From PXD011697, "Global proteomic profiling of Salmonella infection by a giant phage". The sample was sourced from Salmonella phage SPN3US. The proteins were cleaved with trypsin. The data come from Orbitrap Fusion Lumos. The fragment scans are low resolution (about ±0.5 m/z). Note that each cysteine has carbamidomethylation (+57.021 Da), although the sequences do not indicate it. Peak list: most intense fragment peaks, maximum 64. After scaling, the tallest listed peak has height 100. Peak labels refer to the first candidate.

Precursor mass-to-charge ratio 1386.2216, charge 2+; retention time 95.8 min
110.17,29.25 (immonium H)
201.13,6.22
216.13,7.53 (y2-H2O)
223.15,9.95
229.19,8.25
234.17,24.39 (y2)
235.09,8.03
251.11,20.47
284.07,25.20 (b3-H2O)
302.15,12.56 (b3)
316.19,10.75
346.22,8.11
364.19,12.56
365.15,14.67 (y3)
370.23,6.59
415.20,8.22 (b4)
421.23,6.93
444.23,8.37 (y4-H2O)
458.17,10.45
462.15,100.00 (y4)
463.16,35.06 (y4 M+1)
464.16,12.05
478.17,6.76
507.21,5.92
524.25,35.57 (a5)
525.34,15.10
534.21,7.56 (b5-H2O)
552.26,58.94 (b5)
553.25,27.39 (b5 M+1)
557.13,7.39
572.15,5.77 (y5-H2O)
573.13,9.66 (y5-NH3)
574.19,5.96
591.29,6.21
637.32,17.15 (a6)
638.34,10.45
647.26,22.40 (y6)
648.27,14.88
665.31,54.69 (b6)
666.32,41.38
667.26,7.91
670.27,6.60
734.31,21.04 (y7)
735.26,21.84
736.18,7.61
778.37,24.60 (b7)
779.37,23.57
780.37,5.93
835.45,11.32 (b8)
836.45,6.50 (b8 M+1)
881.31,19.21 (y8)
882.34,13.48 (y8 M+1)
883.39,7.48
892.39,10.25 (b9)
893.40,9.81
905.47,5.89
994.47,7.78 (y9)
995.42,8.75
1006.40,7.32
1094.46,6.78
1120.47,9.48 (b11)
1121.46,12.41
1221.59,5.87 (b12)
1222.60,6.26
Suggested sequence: STLLHLLGGLDTPTSGDVIFSGQPMSK (confidence 99%)
PTMs: none | Monoisotopic mass: 2770.4211 Da | Precursor error: +2.7 ppm | Precursor neutral mass: 2770.429 Da